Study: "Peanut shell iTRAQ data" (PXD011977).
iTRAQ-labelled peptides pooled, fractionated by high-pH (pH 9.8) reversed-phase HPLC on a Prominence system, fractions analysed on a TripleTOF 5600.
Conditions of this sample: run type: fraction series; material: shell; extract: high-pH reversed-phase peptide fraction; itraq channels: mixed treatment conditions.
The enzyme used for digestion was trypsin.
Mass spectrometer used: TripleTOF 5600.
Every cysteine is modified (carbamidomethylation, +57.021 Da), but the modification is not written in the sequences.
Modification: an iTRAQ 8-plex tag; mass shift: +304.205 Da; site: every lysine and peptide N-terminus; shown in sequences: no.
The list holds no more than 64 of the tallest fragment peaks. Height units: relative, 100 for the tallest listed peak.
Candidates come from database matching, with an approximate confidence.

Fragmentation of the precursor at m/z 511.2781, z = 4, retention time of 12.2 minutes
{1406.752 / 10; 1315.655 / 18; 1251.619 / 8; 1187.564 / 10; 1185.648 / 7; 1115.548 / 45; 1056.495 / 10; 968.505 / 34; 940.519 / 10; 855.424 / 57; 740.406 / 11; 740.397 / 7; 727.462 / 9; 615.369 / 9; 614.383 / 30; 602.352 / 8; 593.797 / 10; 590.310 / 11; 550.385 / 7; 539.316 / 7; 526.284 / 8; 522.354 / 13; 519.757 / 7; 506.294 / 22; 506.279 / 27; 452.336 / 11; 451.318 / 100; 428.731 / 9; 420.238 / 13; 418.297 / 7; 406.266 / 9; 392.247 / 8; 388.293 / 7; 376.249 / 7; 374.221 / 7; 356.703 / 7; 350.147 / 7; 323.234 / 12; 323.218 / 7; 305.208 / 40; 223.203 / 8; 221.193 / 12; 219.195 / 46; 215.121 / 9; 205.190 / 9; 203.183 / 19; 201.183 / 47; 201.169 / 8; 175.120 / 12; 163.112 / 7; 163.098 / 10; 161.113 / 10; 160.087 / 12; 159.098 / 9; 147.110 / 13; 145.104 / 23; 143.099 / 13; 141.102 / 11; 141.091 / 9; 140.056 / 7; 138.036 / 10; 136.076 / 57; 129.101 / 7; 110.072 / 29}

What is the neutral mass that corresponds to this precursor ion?
The m/z less the proton mass (1.00728), all multiplied by 4, is 2041.083 Da.

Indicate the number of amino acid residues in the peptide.
The peptide has 12 residues.

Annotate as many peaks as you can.
m/z 451.318: y1
m/z 614.383: y2
m/z 727.462: y3
m/z 392.247: b1
m/z 506.294: b2
m/z 740.397: b4
m/z 855.424: b5
m/z 968.505: b6
m/z 1115.548: b7
m/z 593.797: b8++
m/z 420.238: y4-NH3++
m/z 1251.619: b9-CH4SO
m/z 940.519: a6
m/z 350.147: internal-PHD
m/z 110.072: imm. H
m/z 136.076: imm. Y

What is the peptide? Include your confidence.
SNPHDIM(+15.99)AEIYK
Estimated confidence: 99%
Alternatives: none

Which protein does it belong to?
Peptidase C1A papain C-terminal domain-containing protein (Ahy_A06g027243, A0A445CN03), residues 205 to 216 (other genes whose proteins hold it: 1).

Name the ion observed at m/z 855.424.
The peak at m/z 855.424 comes from b5, that is, the first 5 residues (SNPHD), charge 1+.

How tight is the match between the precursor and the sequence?
The calculated m/z equals 511.2764; accordingly, the error equals +3.4 ppm.